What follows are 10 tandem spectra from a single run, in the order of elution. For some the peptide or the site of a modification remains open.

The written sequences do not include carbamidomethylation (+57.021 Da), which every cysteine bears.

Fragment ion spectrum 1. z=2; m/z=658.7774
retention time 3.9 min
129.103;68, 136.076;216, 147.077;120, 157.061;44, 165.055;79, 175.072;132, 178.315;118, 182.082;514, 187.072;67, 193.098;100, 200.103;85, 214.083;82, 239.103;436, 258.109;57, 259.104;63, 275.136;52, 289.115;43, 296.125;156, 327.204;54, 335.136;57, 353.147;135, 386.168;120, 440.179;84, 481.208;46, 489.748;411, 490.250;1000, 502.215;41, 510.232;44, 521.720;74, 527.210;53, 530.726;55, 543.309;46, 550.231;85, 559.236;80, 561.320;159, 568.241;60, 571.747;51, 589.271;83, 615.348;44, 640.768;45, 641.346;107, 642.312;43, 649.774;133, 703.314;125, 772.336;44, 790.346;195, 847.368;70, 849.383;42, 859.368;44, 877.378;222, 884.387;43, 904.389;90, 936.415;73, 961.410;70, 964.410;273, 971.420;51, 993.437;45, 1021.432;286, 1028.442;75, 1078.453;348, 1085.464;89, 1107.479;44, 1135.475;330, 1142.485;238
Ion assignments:
182.082 y1
239.103 y2
296.125 y3
353.147 y4
440.179 y5
527.210 y6
884.387 y10
971.420 y11
1028.442 y12
1085.464 y13
1142.485 y14
571.747 y14++
175.072 b2
289.115 b4
589.271 b7
703.314 b9
790.346 b10
877.378 b11
964.410 b12
1021.432 b13
1078.453 b14
1135.475 b15
568.241 b15++
335.136 y4-H2O
157.061 b2-H2O
214.083 b3-H2O
772.336 b10-H2O
859.368 b11-H2O
502.215 b13-H2O++
530.726 b14-H2O++
559.236 b15-H2O++
147.077 a2
849.383 a11
936.415 a12
993.437 a13
1107.479 a15
649.774 parent-H2O++
259.104 internal-SGGG
136.076 Y immonium
Best match: SSGGGSRGGSSSGGGY
Assignment confidence: 99%
Backbone bonds with an ion: 13 of 15
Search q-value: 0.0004
Source protein: Keratin, type II cytoskeletal 2 epidermal (KRT2, P35908)
Position in protein: 597-612
Specificity: one end was not made by the enzyme

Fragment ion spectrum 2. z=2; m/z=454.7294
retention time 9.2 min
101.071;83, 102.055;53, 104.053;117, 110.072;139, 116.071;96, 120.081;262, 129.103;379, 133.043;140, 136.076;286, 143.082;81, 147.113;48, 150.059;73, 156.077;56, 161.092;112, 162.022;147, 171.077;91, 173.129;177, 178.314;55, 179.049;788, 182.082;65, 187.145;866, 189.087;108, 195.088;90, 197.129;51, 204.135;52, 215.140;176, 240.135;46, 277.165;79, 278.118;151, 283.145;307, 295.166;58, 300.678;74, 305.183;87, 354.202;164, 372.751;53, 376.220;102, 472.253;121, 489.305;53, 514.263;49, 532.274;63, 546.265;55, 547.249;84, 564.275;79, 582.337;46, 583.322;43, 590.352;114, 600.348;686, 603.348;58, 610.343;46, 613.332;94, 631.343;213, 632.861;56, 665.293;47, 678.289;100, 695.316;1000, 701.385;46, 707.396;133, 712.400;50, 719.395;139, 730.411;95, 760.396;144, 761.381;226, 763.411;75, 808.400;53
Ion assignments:
179.049 y1
278.118 y2
532.274 b6
631.343 b7
730.411 b8
514.263 b6-H2O
613.332 b7-H2O
712.400 b8-H2O
603.348 a7
133.043 C(cam) immonium
Best match: KSGTASVVC
Assignment confidence: 80%

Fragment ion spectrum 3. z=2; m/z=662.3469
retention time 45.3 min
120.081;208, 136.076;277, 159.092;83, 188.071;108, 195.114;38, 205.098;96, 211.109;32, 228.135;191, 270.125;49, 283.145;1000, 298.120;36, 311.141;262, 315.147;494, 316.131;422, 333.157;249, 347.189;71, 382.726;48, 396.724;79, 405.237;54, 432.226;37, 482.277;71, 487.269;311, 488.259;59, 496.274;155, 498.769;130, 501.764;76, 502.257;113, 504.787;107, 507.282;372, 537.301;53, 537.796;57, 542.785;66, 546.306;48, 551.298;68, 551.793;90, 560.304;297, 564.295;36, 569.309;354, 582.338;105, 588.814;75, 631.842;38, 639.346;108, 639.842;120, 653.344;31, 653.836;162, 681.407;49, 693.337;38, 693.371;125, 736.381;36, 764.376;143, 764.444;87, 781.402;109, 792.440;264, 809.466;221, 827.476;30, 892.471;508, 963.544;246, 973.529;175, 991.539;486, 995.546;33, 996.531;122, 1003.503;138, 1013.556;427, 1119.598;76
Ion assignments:
205.098 y1
333.157 y2
432.226 y3
1013.556 y8
507.282 y8++
588.814 y9++
311.141 b2
564.295 b4
693.337 b5
764.376 b6
892.471 b7
991.539 b8
496.274 b8++
1119.598 b9
560.304 b9++
315.147 y2-H2O
316.131 y2-NH3
995.546 y8-H2O
996.531 y8-NH3
498.769 y8-NH3++
973.529 b8-H2O
487.269 b8-H2O++
551.298 b9-H2O++
551.793 b9-NH3++
283.145 a2
736.381 a6
963.544 a8
653.344 parent-H2O++
653.836 parent-NH3++
228.135 internal-VQ
582.338 internal-PREAK
681.407 internal-PREAKV
120.081 F immonium
136.076 Y immonium
159.092 W immonium
Best match: FYPREAKVQW
Assignment confidence: 99%
Backbone bonds with an ion: 8 of 9
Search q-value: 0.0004
Specificity: one end was not made by the enzyme

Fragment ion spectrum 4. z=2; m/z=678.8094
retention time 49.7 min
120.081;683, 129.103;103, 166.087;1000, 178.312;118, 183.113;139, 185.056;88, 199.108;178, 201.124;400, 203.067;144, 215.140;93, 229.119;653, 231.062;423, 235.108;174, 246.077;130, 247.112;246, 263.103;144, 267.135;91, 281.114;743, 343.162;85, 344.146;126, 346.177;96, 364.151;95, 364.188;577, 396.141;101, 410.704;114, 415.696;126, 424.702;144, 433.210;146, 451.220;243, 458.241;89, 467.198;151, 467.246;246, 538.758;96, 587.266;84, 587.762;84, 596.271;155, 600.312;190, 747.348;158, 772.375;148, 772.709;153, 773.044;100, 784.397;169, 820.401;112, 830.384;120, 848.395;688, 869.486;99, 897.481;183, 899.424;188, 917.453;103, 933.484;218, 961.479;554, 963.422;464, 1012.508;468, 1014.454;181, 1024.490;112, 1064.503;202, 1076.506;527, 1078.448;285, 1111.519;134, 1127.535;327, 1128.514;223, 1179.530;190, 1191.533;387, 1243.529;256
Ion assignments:
166.087 y1
281.114 y2
396.141 y3
1014.454 y8
1243.529 y10
229.119 b2
343.162 b3
600.312 b5
747.348 b6
848.395 b7
424.702 b7++
961.479 b8
1076.506 b9
538.758 b9++
1191.533 b10
596.271 b10++
263.103 y2-H2O
1064.503 y9-CH4SO
1179.530 y10-CH4SO
784.397 b7-CH4SO
830.384 b7-H2O
415.696 b7-H2O++
897.481 b8-CH4SO
1012.508 b9-CH4SO
1127.535 b10-CH4SO
587.266 b10-H2O++
587.762 b10-NH3++
201.124 a2
820.401 a7
933.484 a8
203.067 internal-DD-CO
215.140 internal-TL
231.062 internal-DD
344.146 internal-LDD
120.081 F immonium
Best match: IDNTRM[Oxidation]TLDDF
Assignment confidence: 99%
Backbone bonds with an ion: 9 of 10
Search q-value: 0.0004
Source protein: Keratin, type I cytoskeletal 9 (KRT9, P35527)
Position in protein: 229-239
Specificity: one end was not made by the enzyme

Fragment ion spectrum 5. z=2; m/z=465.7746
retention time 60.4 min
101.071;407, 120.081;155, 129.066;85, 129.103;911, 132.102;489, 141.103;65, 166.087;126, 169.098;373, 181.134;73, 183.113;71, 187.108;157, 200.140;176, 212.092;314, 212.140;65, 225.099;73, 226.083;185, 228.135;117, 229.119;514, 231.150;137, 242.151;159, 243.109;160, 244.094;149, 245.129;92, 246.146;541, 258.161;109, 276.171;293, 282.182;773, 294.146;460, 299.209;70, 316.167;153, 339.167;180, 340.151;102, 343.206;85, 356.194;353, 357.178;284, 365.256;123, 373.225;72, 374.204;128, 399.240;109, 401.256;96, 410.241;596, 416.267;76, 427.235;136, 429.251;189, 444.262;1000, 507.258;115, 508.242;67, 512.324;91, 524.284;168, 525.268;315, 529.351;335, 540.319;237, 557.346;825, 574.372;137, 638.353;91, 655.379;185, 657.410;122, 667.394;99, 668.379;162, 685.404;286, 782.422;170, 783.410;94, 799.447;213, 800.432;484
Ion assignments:
132.102 y1
246.146 y2
374.204 y3
655.379 y6
276.171 b2
373.225 b3
444.262 b4
557.346 b5
685.404 b6
343.206 b6++
799.447 b7
228.135 y2-H2O
229.119 y2-NH3
357.178 y3-NH3
638.353 y6-NH3
258.161 b2-H2O
356.194 b3-NH3
427.235 b4-NH3
540.319 b5-NH3
667.394 b6-H2O
668.379 b6-NH3
782.422 b7-NH3
416.267 a4
529.351 a5
657.410 a6
141.103 internal-PA-CO
169.098 internal-PA
242.151 internal-IQ
243.109 internal-QN
245.129 internal-FP
282.182 internal-PAI
316.167 internal-FPA
410.241 internal-PAIQ
429.251 internal-FPAI
524.284 internal-PAIQN
101.071 Q immonium
120.081 F immonium
Best match: KFPAIQNL
Assignment confidence: 99%
Backbone bonds with an ion: 6 of 7
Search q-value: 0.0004
Source protein: Monocyte differentiation antigen CD14 (CD14, P08571)
Position in protein: 220-227
Specificity: one end was not made by the enzyme

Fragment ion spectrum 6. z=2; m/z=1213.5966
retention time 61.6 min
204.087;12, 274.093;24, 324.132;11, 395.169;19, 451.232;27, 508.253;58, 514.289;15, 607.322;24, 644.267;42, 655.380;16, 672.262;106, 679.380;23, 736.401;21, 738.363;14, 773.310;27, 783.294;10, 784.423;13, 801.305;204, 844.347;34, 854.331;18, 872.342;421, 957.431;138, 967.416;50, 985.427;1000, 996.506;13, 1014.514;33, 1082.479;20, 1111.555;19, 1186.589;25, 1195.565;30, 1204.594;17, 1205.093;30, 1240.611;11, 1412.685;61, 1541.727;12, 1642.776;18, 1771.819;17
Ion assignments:
1186.589 y9
1412.685 y11
1541.727 y12
1642.776 y13
1771.819 y14
655.380 b6
784.423 b7
1014.514 b9
1240.611 b11
996.506 b17++
1204.594 parent-H2O++
1205.093 parent-NH3++
Best match: KVEQAVETEPEPELRQQTEW
Assignment confidence: 90%
Backbone bonds with an ion: 6 of 19
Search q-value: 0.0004
Source protein: Apolipoprotein E (APOE, P02649)
Position in protein: 19-38
Specificity: one end was not made by the enzyme

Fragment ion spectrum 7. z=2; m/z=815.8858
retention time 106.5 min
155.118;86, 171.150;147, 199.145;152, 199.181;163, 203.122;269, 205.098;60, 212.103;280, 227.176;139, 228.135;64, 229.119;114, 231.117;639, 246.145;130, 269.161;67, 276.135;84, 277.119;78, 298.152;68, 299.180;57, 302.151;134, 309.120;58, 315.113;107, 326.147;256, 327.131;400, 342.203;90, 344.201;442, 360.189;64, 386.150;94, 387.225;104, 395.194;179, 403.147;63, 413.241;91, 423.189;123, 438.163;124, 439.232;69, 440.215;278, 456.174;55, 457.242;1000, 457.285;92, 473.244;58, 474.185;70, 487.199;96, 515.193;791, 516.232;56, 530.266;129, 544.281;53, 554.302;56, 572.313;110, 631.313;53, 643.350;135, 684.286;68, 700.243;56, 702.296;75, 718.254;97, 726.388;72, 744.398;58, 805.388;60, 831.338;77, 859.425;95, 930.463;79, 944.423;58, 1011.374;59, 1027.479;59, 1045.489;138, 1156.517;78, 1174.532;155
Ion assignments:
246.145 y2
360.189 y3
457.242 y4
231.117 b2
344.201 b3
457.285 b4
572.313 b5
643.350 b6
744.398 b7
859.425 b8
930.463 b9
1045.489 b10
1174.532 b11
228.135 y2-H2O
229.119 y2-NH3
439.232 y4-H2O
440.215 y4-NH3
684.286 y6-NH3
554.302 b5-H2O
726.388 b7-H2O
1027.479 b10-H2O
1156.517 b11-H2O
203.122 a2
199.181 internal-IL-CO
212.103 internal-PN
227.176 internal-IL
326.147 internal-PNN
342.203 internal-ILN[Deamidated]
403.147 internal-N[Deamidated]ATD
413.241 internal-ILN[Deamidated]A
456.174 internal-DEPN
473.244 internal-MILN[Deamidated]
Best match: VMILN[Deamidated]ATDADEPNNL
Assignment confidence: 99%
Backbone bonds with an ion: 12 of 14
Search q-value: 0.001
Source protein: Desmoglein-1 (DSG1, Q02413)
Position in protein: 176-190

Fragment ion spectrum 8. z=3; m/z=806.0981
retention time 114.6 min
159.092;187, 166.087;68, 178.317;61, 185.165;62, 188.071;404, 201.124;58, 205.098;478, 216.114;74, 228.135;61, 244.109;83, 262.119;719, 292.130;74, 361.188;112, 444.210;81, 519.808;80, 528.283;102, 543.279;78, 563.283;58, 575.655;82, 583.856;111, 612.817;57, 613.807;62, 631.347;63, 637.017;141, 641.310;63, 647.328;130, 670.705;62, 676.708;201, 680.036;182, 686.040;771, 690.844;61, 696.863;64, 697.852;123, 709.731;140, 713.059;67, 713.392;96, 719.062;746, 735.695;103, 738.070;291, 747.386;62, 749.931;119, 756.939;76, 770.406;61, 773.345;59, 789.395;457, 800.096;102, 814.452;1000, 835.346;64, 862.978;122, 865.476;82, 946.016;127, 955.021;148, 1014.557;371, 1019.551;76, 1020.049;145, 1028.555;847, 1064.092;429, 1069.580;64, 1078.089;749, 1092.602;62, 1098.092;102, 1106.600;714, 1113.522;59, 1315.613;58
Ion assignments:
205.098 y1
262.119 y2
361.188 y3
789.395 y7
519.808 b9++
583.856 b10++
749.931 b13++
814.452 b14++
862.978 b15++
955.021 b17++
1028.555 b18++
1078.089 b19++
1106.600 b20++
244.109 y2-H2O
946.016 b17-H2O++
1019.551 b18-H2O++
1020.049 b18-NH3++
1069.580 b19-NH3++
1098.092 b20-NH3++
800.096 parent-H2O+++
201.124 internal-TV
528.283 internal-PPSFV
159.092 W immonium
Best match: DRRTPITVVKQGFEPPSFVGW
Assignment confidence: 90%
Backbone bonds with an ion: 9 of 20
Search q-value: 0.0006
Specificity: one end was not made by the enzyme

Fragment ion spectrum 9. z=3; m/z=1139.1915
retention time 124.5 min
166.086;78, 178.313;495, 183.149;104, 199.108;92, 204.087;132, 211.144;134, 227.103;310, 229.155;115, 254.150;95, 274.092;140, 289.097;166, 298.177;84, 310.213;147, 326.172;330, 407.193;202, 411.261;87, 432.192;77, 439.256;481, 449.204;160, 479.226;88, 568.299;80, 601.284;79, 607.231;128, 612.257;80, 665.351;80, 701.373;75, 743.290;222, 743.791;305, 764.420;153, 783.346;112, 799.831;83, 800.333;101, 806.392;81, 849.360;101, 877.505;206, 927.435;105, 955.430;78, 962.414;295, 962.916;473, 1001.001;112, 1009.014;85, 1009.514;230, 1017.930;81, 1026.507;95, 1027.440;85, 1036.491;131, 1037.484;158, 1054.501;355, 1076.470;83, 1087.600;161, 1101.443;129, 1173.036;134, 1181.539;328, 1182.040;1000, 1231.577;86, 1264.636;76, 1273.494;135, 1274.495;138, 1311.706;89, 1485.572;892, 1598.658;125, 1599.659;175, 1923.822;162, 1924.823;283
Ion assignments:
607.231 y4
849.360 y6
1101.443 y8
1273.494 y10
1485.572 y12
743.290 y12++
1598.658 y13
799.831 y13++
1923.822 y16
962.414 y16++
1076.470 y18++
1181.539 y20++
432.192 b4
955.430 b9
1054.501 b10
1264.636 b12
1017.930 y17-H2O++
1173.036 y20-NH3++
254.150 b3-H2O
1036.491 b10-H2O
927.435 a9
1026.507 a10
310.213 internal-LVP
326.172 internal-VEP
439.256 internal-PIVE
665.351 internal-PIVEPE
743.791 y12++ isotope
800.333 y13++ isotope
962.916 y16++ isotope
1274.495 y10 isotope
1599.659 y13 isotope
1924.823 y16 isotope
Best match: ASICQQN[Ammonia-loss]GLVPIVEPEVIPDGDHDLEHCQY
Assignment confidence: 20%
Also possible: ASICQ[Ammonia-loss]QNGLVPIVEPEVIPDGDHDLEHCQY (10%); ASICQQ[Ammonia-loss]NGLVPIVEPEVIPDGDHDLEHCQY (10%)

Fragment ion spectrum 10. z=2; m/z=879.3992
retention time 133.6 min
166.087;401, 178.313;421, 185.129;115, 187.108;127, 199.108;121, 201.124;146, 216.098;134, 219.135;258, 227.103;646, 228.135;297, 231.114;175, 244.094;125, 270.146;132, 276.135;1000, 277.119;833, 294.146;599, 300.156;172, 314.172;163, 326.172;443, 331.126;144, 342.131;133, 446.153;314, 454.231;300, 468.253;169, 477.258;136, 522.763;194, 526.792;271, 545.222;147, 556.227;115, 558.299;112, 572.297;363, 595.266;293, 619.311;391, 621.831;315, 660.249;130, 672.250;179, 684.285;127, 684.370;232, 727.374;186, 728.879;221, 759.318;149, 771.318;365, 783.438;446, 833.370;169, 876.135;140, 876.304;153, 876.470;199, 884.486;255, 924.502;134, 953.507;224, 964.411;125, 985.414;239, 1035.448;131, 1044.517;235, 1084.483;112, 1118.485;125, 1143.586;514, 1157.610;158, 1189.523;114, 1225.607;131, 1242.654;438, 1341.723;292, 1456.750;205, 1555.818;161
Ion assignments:
219.135 y2
185.129 b2
300.156 b3
833.370 b7
964.411 b8
1035.448 b9
201.124 y2-H2O
1118.485 b10-H2O
1189.523 b11-H2O
Best match: ALDFEQEMATAASSSSL
Assignment confidence: 90%
Backbone bonds with an ion: 6 of 16
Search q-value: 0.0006
Specificity: one end was not made by the enzyme

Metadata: The sample derives from Homo sapiens. Experimental condition: method: Orbitrap Fusion Lumos, chymotrypsin digest, EThcD. Protease for the digest: chymotrypsin. Peptides were fragmented with HCD.